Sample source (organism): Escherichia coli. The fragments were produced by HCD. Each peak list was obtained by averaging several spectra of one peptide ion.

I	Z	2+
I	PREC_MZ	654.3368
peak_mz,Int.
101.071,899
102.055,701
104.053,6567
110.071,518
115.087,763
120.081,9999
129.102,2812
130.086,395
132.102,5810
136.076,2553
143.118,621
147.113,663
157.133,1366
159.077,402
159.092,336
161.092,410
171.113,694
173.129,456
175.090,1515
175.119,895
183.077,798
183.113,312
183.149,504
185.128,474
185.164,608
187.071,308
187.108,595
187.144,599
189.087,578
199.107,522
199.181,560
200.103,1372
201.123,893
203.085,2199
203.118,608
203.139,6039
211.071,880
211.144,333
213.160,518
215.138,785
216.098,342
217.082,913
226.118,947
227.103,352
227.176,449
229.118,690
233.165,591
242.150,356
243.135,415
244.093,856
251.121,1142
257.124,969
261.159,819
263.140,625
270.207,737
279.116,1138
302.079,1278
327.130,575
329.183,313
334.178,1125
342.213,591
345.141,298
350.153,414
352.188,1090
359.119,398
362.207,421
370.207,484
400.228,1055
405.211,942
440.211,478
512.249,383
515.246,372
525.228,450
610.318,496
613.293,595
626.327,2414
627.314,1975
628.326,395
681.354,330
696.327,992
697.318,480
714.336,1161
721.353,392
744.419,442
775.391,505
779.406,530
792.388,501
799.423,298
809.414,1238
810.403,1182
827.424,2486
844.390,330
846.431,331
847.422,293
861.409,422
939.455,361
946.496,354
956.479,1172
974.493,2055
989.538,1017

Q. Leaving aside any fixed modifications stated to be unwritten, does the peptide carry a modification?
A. No modification to report.

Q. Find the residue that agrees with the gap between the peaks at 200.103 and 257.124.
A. Between the peaks lies a gap of 57.021, matching glycine (G), for which the residue mass is 57.021.

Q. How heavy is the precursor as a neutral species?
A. 1306.659 Da, found by subtracting 1.00728 from the m/z and multiplying the difference by 2.

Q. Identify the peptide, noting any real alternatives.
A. AQGINETLFMAL
Posterior probability: 99%
Not ruled out: -

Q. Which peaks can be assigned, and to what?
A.
101.071: Imm-Q
102.055: Imm-E
104.053: Imm-M
120.081: Imm-F
132.102: y1
143.118: internal GI-CO
171.113: internal GI
175.090: internal MA-CO
183.077: b2-NH3
185.128: y2-H2O
187.144: internal TL-CO
200.103: b2
203.085: internal MA
203.139: y2
215.138: internal TL
216.098: internal NE-CO
233.165: internal LF-CO
244.093: internal NE
251.121: internal FM-CO
257.124: b3
261.159: internal LF
279.116: internal FM
327.130: internal NET-H2O
334.178: y3
342.213: a4
345.141: internal NET
350.153: internal FMA
362.207: internal TLF
370.207: b4
613.293: b6
696.327: b7-H2O
697.318: b7-NH3
714.336: b7
799.423: a8
809.414: b8-H2O
810.403: b8-NH3
827.424: b8
946.496: a9
956.479: b9-H2O
974.493: b9

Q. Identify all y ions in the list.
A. y1, y2 and y3.

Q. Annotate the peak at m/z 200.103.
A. m/z 200.103 is b2: the first 2 residues (AQ), charge 1+.

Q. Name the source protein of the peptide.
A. Transcriptional repressor MprA (mprA, P0ACR9), residues 50 to 61.

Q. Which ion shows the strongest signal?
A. That peak, m/z 120.081, is Imm-F: the immonium ion of phenylalanine.